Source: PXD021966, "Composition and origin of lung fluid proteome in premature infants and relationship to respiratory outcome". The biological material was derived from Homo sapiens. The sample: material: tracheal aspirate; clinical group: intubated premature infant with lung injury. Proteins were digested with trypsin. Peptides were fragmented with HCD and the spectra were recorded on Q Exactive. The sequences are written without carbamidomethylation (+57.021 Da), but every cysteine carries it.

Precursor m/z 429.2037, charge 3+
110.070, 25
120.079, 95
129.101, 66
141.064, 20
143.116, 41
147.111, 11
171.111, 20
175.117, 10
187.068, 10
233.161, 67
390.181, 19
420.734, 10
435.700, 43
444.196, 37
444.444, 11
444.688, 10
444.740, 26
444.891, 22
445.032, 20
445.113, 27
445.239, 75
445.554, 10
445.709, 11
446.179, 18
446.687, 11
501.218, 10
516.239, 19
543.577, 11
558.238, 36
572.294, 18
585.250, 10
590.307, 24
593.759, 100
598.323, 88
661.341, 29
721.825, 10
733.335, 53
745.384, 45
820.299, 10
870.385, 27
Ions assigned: 110.07 = imm H, 143.12 = a2, 171.11 = b2, 175.12 = y1, 435.70 = y8²⁺, 501.22 = y9²⁺, 558.24 = y10²⁺, 585.25 = y11-NH3²⁺, 593.76 = y11²⁺, 733.34 = y7, 870.39 = y8
Potential peptides:
1. VANMHGDETVGR (99%)
PTMs: none
Share of listed intensity explained: 31%
From protein: Carboxypeptidase M (CPM, P14384)
Protein positions: 79-90
Observed mass: 1284.589 Da
Stretches of unproven order: G6-G11